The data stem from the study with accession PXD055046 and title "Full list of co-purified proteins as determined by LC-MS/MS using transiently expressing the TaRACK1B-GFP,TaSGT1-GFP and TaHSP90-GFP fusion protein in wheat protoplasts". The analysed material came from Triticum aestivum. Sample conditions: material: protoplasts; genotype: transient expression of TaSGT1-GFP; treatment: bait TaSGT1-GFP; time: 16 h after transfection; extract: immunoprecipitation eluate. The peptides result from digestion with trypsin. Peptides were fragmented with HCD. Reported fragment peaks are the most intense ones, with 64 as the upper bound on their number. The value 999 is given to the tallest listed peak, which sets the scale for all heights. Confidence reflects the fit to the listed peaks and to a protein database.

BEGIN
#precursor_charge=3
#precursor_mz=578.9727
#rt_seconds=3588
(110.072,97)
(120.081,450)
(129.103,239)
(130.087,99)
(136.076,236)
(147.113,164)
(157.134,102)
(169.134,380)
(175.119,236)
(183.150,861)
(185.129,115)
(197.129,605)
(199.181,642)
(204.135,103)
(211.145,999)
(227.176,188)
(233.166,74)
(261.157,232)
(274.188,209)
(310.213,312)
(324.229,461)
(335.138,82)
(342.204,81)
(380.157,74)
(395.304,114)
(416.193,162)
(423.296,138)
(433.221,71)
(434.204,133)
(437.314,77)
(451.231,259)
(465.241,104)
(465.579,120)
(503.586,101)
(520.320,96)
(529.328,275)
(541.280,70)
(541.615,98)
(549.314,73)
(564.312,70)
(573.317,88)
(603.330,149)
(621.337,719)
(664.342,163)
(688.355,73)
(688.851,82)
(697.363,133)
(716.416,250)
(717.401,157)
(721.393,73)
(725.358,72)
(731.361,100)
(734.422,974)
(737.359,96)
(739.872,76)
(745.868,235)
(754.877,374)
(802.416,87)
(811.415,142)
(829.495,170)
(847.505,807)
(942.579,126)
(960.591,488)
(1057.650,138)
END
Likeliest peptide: LIDMIESHHTNLRR
Match probability: 0.75
Competing matches: none in contention
Neutral mass: 1733.896 Da
Ion assignments: H immonium (110.072), y1 (175.119), a2 (199.181), b2 (227.176), b3 (342.204), y11^3 (465.241), y11^3+i (465.579), y12^3 (503.586), y13^3 (541.280), y13^3+i (541.615), y11-H2O^2 (688.355), y11-NH3^2 (688.851), y11^2 (697.363), y12-H2O^2 (745.868), y12^2 (754.877), y13^2 (811.415)